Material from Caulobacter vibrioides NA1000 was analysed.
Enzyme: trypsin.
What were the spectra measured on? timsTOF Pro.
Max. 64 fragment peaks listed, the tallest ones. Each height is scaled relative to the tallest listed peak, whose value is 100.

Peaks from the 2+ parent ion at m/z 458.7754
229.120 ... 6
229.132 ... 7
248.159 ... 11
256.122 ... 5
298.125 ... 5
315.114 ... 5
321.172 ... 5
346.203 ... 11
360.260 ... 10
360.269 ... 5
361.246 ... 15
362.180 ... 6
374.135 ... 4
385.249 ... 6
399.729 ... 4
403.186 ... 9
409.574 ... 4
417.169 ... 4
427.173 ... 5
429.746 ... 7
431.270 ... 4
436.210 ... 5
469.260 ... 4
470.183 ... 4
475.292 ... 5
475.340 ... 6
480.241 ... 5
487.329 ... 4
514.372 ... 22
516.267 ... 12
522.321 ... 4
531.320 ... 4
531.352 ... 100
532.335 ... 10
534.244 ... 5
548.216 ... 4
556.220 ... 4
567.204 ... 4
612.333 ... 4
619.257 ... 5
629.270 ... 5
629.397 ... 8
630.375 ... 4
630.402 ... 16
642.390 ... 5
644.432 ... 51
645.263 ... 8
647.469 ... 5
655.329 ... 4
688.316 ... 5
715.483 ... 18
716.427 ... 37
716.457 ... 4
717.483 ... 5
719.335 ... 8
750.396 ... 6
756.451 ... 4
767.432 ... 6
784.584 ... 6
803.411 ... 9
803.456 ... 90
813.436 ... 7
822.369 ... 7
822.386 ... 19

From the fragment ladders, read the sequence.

The precursor m/z of 458.7754 at charge 2+ translates to a neutral mass of 915.536 Da.

y series read C-terminus first; origin at water plus a proton (19.018):
y ion 514.372: +495.354 = a gap, not read here
y ion 629.397: +115.025 = D
y ion 716.427: +87.030 = S
y ion 803.456: +87.029 = S
Step from the final y ion to the whole peptide (MH+): 113.09 = L/I

Series: b; read from: N-terminus; start: a proton (1.007):
b ion 403.186: +402.179 = a gap, not read here
b ion 516.267: +113.081 = L/I
MH+ less water exceeds the last b ion by 382.27, corresponding to a gap, not read here

Result: LSSDL{382.27}, incomplete where a mass is shown. L is written for L/I.

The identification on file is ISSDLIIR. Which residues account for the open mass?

IIR accounts for the 382.27 gap (calc. 382.269).
Peptide mass: 915.539 Da (calculated).

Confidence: secure, 99%
Ion assignments: {"803.456": "y7", "716.427": "y6", "514.372": "y4", "516.267": "b5", "403.186": "b4", "629.397": "y5"}